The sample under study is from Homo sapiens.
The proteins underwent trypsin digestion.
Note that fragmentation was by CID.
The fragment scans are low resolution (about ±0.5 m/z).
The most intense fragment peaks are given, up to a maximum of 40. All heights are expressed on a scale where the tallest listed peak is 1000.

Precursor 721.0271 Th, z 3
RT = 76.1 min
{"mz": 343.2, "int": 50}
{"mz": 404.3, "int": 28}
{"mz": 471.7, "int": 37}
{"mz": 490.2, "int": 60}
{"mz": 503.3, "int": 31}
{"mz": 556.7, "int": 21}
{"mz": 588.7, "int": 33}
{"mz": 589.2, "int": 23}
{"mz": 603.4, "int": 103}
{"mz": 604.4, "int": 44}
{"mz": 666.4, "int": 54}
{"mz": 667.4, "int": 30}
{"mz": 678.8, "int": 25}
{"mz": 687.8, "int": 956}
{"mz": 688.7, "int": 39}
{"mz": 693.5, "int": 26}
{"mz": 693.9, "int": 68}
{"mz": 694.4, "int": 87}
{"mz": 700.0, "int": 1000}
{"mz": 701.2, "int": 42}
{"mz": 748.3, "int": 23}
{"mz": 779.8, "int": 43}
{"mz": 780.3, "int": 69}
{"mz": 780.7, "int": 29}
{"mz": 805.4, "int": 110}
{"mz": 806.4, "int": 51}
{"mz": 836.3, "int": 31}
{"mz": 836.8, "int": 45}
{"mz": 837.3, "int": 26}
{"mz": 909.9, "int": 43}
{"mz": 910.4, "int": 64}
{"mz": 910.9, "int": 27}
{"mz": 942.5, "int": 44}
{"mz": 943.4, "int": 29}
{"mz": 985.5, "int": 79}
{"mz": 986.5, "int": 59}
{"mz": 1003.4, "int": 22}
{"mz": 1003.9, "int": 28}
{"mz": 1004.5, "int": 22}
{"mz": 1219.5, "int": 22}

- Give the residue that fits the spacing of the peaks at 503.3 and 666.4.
  It works out to 163.1, which fits tyrosine (Y) (residue mass 163.1).

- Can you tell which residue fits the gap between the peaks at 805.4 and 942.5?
  Gap of 137.1 observed, consistent with residue mass 137.1 for histidine (H).

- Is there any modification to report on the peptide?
  Yes, the following: a TMTpro tag on the N-terminus and oxidation on M8.

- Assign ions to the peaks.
  343.2: y3, 490.2: y4, 603.4: y5, 805.4: y7, 942.5: y8, 471.7: y8++, 588.7: y10++, 748.3: y13++, 404.3: b1, 503.3: b2, 666.4: b3, 985.5: b6, 1219.5: b8, 678.8: b9++, 779.8: b11++, 836.3: b12++, 909.9: b13++, 604.4: y5 13C, 667.4: b3 13C, 806.4: y7 13C, 943.4: y8 13C, 986.5: b6 13C

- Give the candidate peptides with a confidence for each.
  [TMTpro]-VVYFGDSM[Oxidation]HSDIFPAR
Chance of being right: 0.99

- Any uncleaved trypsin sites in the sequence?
  No.

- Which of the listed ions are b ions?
  b1, b2, b3, b6, b8, b9, b11, b12 and b13.

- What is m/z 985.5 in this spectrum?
  Identity of m/z 985.5: b6 - the first 6 residues (VVYFGD), charge 1+.

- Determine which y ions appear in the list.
  y3, y4, y5, y7, y8, y10 and y13.